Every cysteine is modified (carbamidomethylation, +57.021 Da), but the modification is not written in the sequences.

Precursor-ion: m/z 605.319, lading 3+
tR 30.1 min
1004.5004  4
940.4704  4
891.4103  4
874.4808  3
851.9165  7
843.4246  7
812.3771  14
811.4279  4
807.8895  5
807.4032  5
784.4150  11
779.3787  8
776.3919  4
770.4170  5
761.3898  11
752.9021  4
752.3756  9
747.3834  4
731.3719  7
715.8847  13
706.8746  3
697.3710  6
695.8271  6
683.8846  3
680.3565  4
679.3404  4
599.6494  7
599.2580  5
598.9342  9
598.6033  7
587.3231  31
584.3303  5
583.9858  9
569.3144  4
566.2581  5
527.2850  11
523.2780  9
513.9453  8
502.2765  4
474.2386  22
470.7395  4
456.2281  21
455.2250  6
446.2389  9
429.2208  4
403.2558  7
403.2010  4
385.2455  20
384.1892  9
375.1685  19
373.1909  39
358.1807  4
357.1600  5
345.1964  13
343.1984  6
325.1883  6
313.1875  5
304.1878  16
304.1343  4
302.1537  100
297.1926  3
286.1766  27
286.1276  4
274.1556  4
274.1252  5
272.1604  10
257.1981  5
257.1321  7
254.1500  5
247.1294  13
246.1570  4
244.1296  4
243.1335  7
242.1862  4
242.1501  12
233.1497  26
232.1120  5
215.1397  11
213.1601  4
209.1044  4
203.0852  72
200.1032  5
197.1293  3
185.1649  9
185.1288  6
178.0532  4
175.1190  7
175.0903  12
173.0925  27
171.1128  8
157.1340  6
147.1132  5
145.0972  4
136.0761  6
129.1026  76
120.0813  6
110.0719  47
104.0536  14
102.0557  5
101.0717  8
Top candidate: KKLEM(+15.99)DLKDLEAHID
Chance of being right: 0.99
PTMs: oxidation on M5
Bond coverage: 8 of 14
From protein: Myosin-9 (MYH9, P35579)
Location: 1613-1627
Residues the ladder does not order: L3-D6, D9-E11, I14-D15
Fragment annotation:
* 129.1026 = b_2^2
* 110.0719 = immonium H
* 812.3771 = y_7
* 104.0536 = immonium M
* 247.1294 = y_2
* 715.8847 = b_12^2
* 527.2850 = y_9^2
* 784.4150 = b_13^2
* 761.3898 = b_6
* 583.9858 = precursor-CH4SO^3
* 384.1892 = y_3
* 779.3787 = y_13^2
* 843.4246 = y_14^2
* 599.6494 = precursor-NH3^3
* 455.2250 = y_4
* 102.0557 = immonium E
* 566.2581 = y_5-H2O
* 257.1981 = b_2
* 470.7395 = y_8^2
* 429.2208 = b_7-NH3^2
* 811.4279 = y_14-CH4SO^2
* 680.3565 = b_11^2
* 940.4704 = y_8
* 747.3834 = y_13-CH4SO^2
* 679.3404 = y_6-H2O
* 874.4808 = b_7
* 706.8746 = b_12-H2O^2

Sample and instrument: Sample organism: Homo sapiens. Sample conditions: strain: HUVEC; material: endothelial cell lysate immunoprecipitate; treatment: VEGF; time: 60 min; extract: control IP (mouse IgG); method: nanoLC-MS/MS Q Exactive, label-free DDA. For these spectra the fragmentation method was HCD.